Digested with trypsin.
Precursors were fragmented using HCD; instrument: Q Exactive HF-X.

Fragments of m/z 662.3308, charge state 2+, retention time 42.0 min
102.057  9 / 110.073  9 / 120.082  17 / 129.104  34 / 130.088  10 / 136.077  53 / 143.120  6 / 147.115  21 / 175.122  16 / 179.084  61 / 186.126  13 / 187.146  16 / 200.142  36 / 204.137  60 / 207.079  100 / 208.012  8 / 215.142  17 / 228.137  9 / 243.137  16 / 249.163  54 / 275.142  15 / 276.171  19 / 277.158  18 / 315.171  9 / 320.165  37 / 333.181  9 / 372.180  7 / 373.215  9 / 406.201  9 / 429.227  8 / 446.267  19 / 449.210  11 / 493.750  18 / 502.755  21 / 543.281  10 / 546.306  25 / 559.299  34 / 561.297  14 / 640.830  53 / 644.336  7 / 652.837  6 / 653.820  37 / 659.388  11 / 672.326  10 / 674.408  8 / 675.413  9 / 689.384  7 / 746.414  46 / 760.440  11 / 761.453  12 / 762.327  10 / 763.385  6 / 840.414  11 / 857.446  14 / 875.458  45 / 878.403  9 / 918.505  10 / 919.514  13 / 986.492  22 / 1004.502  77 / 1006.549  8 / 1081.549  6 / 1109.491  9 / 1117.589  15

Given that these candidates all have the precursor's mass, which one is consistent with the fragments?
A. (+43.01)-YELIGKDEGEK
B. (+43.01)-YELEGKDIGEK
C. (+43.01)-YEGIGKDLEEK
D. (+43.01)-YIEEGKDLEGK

(+43.01)-YIEEGKDLEGK, choice D. b and y ions that find a matching peak: 7 for A, 12 for B, 4 for C and 15 for D.

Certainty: 0.85
Assigned peaks: 102.057 immonium E; 129.104 y1-H2O; 130.088 y1-NH3; 136.077 immonium Y; 147.115 y1; 179.084 a1; 186.126 y2-H2O; 204.137 y2; 207.079 b1; 215.142 int IE-CO; 243.137 int IE; 315.171 y3-H2O; 320.165 b2; 333.181 y3; 372.180 int IEE; 429.227 y8-H2O++; 446.267 y4; 449.210 b3; 493.750 y9-H2O++; 502.755 y9++; 543.281 y5-H2O; 559.299 y10++; 561.297 y5; 653.820 prec-NH3++; 746.414 y7; 857.446 y8-H2O; 875.458 y8; 878.403 b7; 986.492 y9-H2O; 1004.502 y9; 1117.589 y10